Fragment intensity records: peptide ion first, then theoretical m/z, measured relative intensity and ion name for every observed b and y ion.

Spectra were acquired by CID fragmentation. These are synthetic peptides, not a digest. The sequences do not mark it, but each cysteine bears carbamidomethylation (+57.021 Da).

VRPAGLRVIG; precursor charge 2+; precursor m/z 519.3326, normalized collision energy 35
189.123	4	y2
256.177	12	b2
288.192	1	y3
297.690	4	b6(2+)
343.221	2	y7(2+)
353.230	3	b3
375.740	78	b7(2+)
391.748	21	y8(2+)
424.267	19	b4
425.275	39	b8(2+)
444.293	21	y4
469.798	6	y9(2+)
481.288	34	b5
481.817	91	b9(2+)
557.377	2	y5
594.372	16	b6
614.398	8	y6
685.436	6	y7
782.488	100	y8
849.542	3	b8

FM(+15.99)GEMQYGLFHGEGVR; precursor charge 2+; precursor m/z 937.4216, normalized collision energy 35
295.111	2	b2
331.209	16	y3
457.746	4	y8(2+)
460.251	5	y4
481.175	6	b4
486.257	2	y9(2+)
517.273	47	y5
567.788	2	y10(2+)
612.216	5	b5
631.817	2	y11(2+)
654.332	76	y6
679.289	7	b11(2+)
697.338	7	y12(2+)
707.800	2	b12(2+)
740.274	11	b6
761.859	11	y13(2+)
772.321	11	b13(2+)
790.370	41	y14(2+)
800.832	7	b14(2+)
801.400	91	y7
850.366	4	b15(2+)
863.887	13	y15(2+)
903.338	23	b7
914.484	39	y8
960.359	1	b8
971.506	100	y9
1073.443	17	b9
1134.569	81	y10
1220.511	23	b10
1262.628	41	y11
1357.570	43	b11
1393.668	34	y12
1414.592	2	b12
1522.711	2	y13
1543.634	17	b13
1579.732	16	y14
1699.724	16	b15
1726.768	2	y15

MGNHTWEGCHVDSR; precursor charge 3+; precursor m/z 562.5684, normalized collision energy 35
262.151	48	y2
307.156	4	y5(2+)
377.178	5	y3
415.682	10	y7(2+)
440.171	3	b4
457.185	1	b8(2+)
476.246	8	y4
480.204	3	y8(2+)
537.200	1	b9(2+)
541.219	5	b5
573.243	3	y9(2+)
605.729	9	b10(2+)
613.305	7	y5
623.767	11	y10(2+)
655.264	3	b11(2+)
692.297	9	y11(2+)
712.777	100	b12(2+)
727.298	2	b6
749.318	2	y12(2+)
777.829	7	y13(2+)
830.357	3	y7
856.341	6	b7
959.400	2	y8
1073.393	2	b9

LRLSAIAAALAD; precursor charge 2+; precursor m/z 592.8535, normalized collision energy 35
205.082	6	y2
318.166	5	y3
327.719	3	b6(2+)
389.203	5	y4
398.756	7	b8(2+)
434.274	42	b9(2+)
460.240	3	y5
470.309	34	b4
490.816	66	b10(2+)
526.335	100	b11(2+)
531.277	7	y6
541.346	3	b5
644.361	2	y7
654.430	10	b6
715.398	1	y8
725.467	9	b7
796.504	16	b8
867.541	44	b9
980.625	21	b10